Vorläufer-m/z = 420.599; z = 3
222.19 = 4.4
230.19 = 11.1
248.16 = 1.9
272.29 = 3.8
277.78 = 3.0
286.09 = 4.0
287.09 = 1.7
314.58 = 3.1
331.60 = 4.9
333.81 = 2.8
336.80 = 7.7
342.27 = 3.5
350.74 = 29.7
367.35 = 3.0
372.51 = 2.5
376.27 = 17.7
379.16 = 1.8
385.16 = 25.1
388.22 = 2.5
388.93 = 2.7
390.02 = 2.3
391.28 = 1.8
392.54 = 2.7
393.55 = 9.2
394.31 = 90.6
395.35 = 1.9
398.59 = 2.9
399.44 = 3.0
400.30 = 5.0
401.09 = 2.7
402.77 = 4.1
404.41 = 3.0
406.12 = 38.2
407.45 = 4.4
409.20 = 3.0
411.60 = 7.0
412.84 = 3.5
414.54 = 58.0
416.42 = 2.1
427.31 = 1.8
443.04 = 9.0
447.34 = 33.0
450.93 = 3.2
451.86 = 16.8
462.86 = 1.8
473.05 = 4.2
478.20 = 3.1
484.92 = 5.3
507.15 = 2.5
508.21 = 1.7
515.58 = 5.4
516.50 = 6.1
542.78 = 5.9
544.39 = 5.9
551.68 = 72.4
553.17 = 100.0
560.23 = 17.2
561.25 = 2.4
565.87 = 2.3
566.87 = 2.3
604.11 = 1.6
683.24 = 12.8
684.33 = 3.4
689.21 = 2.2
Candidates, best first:
- (+229.16)-GRQELAK(+229.16) (98%)
Chemical formula: C49[13C]8H100N14[15N]2O15
Calculated monoisotopic mass: 1258.7763 Da
Explained intensity: 38%
Bond coverage: 3 of 6
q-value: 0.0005
Taxon: Mus musculus
Marked peaks:
ion	m/z
y1	376.27
y2	447.34
y3	560.23
b4^2+	350.74
b3-H2O	553.17
b6^2+ or b2	443.04
precursor-H2O^3+	414.54
y3 isotope	561.25

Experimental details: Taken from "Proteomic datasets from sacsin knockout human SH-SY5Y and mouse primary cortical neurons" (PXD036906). Organism of origin: Mus musculus. Digestion of the proteins employed trypsin. Precursors were fragmented using CID. Expect fragment mass errors of up to 0.5 m/z.